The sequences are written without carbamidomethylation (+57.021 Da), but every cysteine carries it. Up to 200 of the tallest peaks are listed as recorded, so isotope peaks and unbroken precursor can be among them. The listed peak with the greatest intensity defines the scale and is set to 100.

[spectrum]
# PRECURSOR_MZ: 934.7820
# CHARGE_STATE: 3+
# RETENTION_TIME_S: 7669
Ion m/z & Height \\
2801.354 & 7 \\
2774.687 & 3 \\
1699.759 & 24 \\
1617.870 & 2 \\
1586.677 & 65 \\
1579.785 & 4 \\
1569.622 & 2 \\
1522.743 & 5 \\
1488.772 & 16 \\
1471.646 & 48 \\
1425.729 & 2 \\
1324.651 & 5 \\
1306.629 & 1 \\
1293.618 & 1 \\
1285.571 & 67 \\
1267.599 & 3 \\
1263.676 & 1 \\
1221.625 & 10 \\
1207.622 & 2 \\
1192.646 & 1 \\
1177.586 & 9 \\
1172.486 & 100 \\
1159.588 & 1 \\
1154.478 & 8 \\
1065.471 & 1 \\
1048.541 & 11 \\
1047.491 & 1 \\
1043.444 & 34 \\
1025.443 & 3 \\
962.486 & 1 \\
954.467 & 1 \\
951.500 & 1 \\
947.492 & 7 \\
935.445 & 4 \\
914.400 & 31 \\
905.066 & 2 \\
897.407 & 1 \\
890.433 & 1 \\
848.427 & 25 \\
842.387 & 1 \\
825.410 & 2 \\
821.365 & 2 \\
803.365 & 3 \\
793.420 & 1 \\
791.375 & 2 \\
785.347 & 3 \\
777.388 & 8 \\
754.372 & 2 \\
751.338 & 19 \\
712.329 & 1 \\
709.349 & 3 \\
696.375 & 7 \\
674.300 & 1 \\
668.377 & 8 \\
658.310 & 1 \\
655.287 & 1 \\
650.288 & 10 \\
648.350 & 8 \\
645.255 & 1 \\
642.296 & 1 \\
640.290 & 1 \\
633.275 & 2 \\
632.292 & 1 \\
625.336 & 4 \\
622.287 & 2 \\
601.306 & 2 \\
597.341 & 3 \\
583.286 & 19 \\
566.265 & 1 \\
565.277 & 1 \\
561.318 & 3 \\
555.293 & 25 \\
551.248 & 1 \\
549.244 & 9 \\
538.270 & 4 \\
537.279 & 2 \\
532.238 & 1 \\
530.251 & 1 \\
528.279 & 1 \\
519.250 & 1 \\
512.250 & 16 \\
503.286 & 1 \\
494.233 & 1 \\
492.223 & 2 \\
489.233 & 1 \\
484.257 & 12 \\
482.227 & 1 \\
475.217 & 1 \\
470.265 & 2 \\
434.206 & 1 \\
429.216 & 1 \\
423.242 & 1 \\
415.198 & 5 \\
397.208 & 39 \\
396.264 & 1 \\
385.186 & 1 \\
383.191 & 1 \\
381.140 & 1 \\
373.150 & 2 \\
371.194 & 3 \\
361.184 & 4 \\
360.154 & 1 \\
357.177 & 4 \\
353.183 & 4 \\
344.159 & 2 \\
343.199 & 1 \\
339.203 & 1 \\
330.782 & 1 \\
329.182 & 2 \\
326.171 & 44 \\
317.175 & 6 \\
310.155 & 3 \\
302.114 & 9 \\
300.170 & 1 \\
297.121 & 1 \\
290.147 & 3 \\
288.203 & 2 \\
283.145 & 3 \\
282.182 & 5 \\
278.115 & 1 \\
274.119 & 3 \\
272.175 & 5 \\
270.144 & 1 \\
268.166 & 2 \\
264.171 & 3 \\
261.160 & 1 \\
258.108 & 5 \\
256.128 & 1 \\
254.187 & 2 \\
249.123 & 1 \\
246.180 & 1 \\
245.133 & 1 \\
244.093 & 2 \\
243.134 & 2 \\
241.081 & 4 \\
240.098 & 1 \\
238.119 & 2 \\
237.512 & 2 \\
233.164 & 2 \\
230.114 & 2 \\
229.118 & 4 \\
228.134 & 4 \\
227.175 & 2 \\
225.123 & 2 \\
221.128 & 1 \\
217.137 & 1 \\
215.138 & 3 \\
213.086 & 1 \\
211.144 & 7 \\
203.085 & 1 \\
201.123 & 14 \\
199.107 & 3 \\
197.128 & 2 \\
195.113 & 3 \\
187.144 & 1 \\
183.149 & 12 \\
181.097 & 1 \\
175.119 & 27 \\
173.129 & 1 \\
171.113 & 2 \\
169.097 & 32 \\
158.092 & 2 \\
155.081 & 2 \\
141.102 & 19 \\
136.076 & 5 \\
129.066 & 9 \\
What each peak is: 175.119 y1, 288.203 y2, 561.318 y4, 648.350 y5, 777.388 y6, 848.427 y7, 947.492 y8, 1048.541 y9, 1177.586 y10, 1324.651 y11, 1522.743 y13, 1579.785 y14, 243.134 b2, 371.194 b3, 658.310 b6, 821.365 b7, 158.092 y1-17, 1159.588 y10-18, 1306.629 y11-18, 225.123 b2-18, 353.183 b3-18, 482.227 b4-18, 640.290 b6-18, 803.365 b7-18, 1047.491 b9-18, 215.138 a2, 343.199 a3, 136.076 imm(Y)
Best candidate: ELQEGTYIMSAGPTFETVAESCLLR
Probability: 0.90
Other contenders: n/a
Modified residues: only the fixed ones; Formula: C121H192N30O42S2; Calculated monoisotopic mass: 2801.3252 Da; Bond coverage: 16 of 24; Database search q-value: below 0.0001; Protein's organism: Rattus norvegicus; Neutral mass: 2801.324 Da; Order not fixed by the main ion series: E1-L2, E4-T6, I8-A11, P13-T14, C22-L23
Probably mixed in: APIDWIEEYTTGMADR, 2+, precursor 934.43. Ions: 169.097 b2, 282.182 b3, 290.147 y2, 361.184 y3, 397.208 b4, 492.223 y4, 549.244 y5, 583.286 b5, 650.288 y6, 696.375 b6, 751.338 y7, 825.410 b7, 914.400 y8, 1043.444 y9, 1172.486 y10, 1285.571 y11, 1471.646 y12, 1586.677 y13, 1699.759 y14

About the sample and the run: The biological material was derived from Rattus norvegicus. Proteins were proteolysed with trypsin. The mass spectrometer used for acquisition was Q Exactive.